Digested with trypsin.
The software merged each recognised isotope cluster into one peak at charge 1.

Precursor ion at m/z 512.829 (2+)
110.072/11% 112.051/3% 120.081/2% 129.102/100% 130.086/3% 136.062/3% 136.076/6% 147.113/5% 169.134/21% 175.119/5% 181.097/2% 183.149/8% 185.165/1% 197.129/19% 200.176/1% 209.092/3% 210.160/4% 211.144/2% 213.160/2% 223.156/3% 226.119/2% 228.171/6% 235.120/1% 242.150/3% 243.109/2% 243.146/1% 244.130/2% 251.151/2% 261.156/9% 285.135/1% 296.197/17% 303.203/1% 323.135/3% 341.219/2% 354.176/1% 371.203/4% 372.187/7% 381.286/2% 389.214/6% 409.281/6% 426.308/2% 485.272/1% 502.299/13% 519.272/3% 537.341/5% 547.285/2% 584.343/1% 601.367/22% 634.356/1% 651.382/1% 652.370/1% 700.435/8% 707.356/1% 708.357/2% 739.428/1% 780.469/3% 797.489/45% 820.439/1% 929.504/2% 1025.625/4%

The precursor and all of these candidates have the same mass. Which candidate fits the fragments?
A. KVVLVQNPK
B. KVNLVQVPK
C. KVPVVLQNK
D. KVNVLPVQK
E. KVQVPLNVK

C, which is KVPVVLQNK.

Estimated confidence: very strong
Labelled peaks:
147.113: y1 +K
261.156: y2 +N
389.214: y3 +Q
502.299: y4 +L
601.367: y5 +V
700.435: y6 +V
797.489: y7 +P
228.171: b2 +KV
129.102: y1-H2O
130.086: y1-NH3
243.146: y2-H2O
244.130: y2-NH3
371.203: y3-H2O
372.187: y3-NH3
485.272: y4-NH3
584.343: y5-NH3
780.469: y7-NH3
210.160: b2-H2O
211.144: b2-NH3
200.176: a2
296.197: int VPV
341.219: int VLQ
409.281: int PVVL
537.341: int PVVLQ
651.382: int PVVLQN